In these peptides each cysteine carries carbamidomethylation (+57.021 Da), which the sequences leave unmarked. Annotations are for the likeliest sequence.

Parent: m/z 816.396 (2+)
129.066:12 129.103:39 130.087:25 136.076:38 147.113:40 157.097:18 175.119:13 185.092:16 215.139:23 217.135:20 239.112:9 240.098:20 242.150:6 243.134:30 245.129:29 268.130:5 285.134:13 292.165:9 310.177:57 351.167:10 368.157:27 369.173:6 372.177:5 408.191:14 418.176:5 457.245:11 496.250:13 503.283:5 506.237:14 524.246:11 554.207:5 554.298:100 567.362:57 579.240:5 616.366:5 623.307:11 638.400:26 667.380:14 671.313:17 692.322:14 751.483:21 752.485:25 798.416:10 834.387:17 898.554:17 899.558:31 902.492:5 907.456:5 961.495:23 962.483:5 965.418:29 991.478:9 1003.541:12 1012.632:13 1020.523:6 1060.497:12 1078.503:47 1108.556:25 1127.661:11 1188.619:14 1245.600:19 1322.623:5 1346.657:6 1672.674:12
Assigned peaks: 554.298 -> y4, 310.177 -> y2, 1078.503 -> b9, 147.113 -> y1, 129.103 -> y1-H2O, 136.076 -> imm(Y), 245.129 -> internal-PF, 965.418 -> b8, 130.087 -> y1-NH3, 1108.556 -> y8, 961.495 -> y7, 217.135 -> internal-PF-CO, 1245.600 -> y9, 157.097 -> a2, 834.387 -> b7, 671.313 -> b6, 185.092 -> b2, 408.191 -> internal-PFY, 506.237 -> b5-H2O, 667.380 -> y5, 496.250 -> a5, 285.134 -> internal-HF, 1060.497 -> b9-H2O, 623.307 -> y9++, 524.246 -> b5, 457.245 -> y3, 798.416 -> y6, 239.112 -> internal-TH, 292.165 -> y2-H2O, 369.173 -> b4-H2O, 1346.657 -> y10, 268.130 -> b3-H2O, 579.240 -> internal-HFYM, 1322.623 -> b11
Matches:
- SPTTHFYMLPFYK (fairly high)
Modified residues: none | Elemental formula: C80H110N16O19S | Calculated mass: 1630.7854 Da | Intensity explained: 62% | Bonds covered: 11 of 12 | Taxon: Drosophila melanogaster | Order not shown by the fragments: S1-P2
Probably mixed in: LEEAGGATSAQIELNK (2+, m/z 815.92): 243.134 -> b2, 372.177 -> b3, 503.283 -> y4, 616.366 -> y5, 902.492 -> y8, 1003.541 -> y9, 1188.619 -> y12

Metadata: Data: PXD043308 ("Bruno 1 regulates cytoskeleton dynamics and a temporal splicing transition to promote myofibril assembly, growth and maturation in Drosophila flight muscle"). Sample species: Drosophila melanogaster. Sample conditions: material: flight muscle. Digestion: trypsin. Precursors were fragmented using HCD; instrument: Q Exactive HF.